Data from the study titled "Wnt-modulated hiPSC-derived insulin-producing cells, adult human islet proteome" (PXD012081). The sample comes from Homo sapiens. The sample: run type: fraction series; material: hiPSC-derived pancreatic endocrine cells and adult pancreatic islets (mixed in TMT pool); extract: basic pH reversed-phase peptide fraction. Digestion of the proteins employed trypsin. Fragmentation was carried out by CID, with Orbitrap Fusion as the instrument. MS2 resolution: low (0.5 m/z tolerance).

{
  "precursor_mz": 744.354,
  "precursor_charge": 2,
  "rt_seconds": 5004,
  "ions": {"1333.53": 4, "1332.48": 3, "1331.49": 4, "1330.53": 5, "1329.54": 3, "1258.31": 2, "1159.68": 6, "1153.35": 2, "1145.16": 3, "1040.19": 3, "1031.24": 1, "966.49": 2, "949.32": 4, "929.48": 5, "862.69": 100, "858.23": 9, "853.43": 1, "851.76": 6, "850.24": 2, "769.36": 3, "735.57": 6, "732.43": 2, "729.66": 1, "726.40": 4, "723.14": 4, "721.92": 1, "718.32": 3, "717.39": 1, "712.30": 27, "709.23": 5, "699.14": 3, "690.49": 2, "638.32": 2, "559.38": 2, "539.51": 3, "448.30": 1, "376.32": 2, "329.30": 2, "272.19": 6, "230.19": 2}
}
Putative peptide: (+229.16)-INMYC(+57.02)ELC(+57.02)R (confidence 90%)
PTMs: a TMT 6/10/11-plex tag on the N-terminus, carbamidomethylation on C5 and carbamidomethylation on C8
Molecular formula: C59[13C]4H103N16[15N]O18S3
Intensity explained: 4%
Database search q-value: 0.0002
Species: Homo sapiens
Neutral mass: 1486.693 Da
Order not fixed by the main ion series: I1-E6, L7-R9
Labelled peaks:
y3 448.30
y4-H2O 559.38
precursor-H2O++ 735.57